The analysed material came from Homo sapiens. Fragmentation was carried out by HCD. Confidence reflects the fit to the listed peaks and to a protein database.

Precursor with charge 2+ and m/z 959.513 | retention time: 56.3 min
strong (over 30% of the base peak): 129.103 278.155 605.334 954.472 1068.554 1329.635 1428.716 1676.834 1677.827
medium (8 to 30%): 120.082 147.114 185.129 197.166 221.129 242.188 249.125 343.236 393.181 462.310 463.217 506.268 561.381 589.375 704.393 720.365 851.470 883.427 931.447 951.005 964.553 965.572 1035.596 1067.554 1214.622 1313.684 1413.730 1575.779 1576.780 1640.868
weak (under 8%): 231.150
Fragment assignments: 129.10 y1-H2O; 278.16 y2; 1329.64 y11; 1677.83 y14 M+1; 1676.83 y14; 605.33 y5; 954.47 y8; 1068.55 y9 M+1; 1428.72 y12; 1313.68 b11; 720.37 y6; 883.43 y7; 589.38 b5; 1067.55 y9; 506.27 y4; 1214.62 y10; 393.18 y3; 147.11 y1; 249.13 internal TF; 704.39 b6; 221.13 internal TF-CO; 1576.78 y13 M+1; 1035.60 b9; 242.19 b2; 561.38 a5; 1575.78 y13; 343.24 b3; 964.55 b8; 851.47 b7; 185.13 internal LA; 120.08 F immonium; 951.01 precursor-NH3 2+; 1640.87 b14
Proposed peptide: KITFVDFLAYDVLDMK
Probability correct: 99%
PTMs: none; Backbone bonds with an ion: 14 of 15; Organism: Homo sapiens; Neutral mass: 1917.011 Da; Order taken from the database: K1-I2